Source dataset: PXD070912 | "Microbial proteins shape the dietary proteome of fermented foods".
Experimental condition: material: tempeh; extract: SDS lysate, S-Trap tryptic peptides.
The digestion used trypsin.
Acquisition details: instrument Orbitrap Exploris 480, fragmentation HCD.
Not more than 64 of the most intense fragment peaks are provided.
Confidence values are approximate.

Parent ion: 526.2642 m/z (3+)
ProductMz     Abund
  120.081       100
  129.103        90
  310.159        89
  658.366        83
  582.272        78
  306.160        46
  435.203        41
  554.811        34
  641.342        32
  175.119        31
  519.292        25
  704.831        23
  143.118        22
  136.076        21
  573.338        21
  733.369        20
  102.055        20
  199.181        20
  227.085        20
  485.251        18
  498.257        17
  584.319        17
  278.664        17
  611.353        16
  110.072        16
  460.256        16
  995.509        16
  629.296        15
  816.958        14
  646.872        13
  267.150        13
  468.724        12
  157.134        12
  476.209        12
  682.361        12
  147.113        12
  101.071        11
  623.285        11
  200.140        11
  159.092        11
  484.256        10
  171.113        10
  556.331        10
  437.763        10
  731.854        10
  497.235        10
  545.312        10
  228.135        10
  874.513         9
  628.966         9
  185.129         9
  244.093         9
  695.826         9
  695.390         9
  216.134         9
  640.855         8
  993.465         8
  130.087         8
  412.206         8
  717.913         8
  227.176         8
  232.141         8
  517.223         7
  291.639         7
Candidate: GGVRDVGK[Biotin]FEMR 90%
Modifications: biotinylation on K8 | Calculated mass: 1575.7650 Da | Error: +3.7 ppm | Matched intensity: 34% | Bonds covered: 7 of 11 | Neutral mass: 1575.771 Da
Explained peaks: 102.055 imm(E) | 120.081 imm(F) | 175.119 y1 | 291.639 y4^2+ | 306.160 y2 | 435.203 y3 | 468.724 y5^2+ | 485.251 b5 | 497.235 y6^2+ | 498.257 b8^2+ | 582.272 y4 | 584.319 b6 | 641.342 b7 | 993.465 y6 | 995.509 b8